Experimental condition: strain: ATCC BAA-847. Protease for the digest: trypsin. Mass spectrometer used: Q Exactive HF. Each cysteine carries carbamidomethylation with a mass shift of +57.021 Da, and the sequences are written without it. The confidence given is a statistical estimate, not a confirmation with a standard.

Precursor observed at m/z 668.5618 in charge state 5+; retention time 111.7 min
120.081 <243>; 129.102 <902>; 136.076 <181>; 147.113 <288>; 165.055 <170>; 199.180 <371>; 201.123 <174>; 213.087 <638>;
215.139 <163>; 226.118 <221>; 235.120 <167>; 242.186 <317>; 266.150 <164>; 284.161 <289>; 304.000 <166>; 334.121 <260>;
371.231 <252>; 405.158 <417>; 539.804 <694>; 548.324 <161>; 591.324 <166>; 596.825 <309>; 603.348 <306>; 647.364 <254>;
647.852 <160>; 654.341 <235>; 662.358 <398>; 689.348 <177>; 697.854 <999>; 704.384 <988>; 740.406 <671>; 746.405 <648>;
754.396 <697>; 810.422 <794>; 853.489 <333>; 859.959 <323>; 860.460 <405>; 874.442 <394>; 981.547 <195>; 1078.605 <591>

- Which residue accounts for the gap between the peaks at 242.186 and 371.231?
  They sit 129.045 apart, and that matches glutamate (E) (residue mass 129.043).

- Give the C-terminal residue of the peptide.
  Lysine [K].

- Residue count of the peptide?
  29 residues in total.

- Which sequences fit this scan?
  #1 IKEIFDPHSLINPDVIISDNPQIHTQNLK | 0.99

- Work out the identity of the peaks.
  147.11 y1 +K, 603.35 y5, 740.41 y6 +H, 853.49 y7 +I, 981.55 y8 +Q, 1078.61 y9 +P, 539.80 y9++, 596.83 y10++ +N, 654.34 y11++ +D, 697.85 y12++ +S, 754.40 y13++ +I, 242.19 b2 +IK, 371.23 b3 +E, 746.41 b6 +IFD, 647.36 b11++, 704.38 b12++ +N, 810.42 b14++ +PD, 859.96 b15++ +V, 129.10 y1-H2O, 201.12 internal SL, 213.09 internal DP, 226.12 internal PQ, 235.12 internal PH, 662.36 internal PHSLIN, 120.08 imm(F), 860.46 b15++ 13C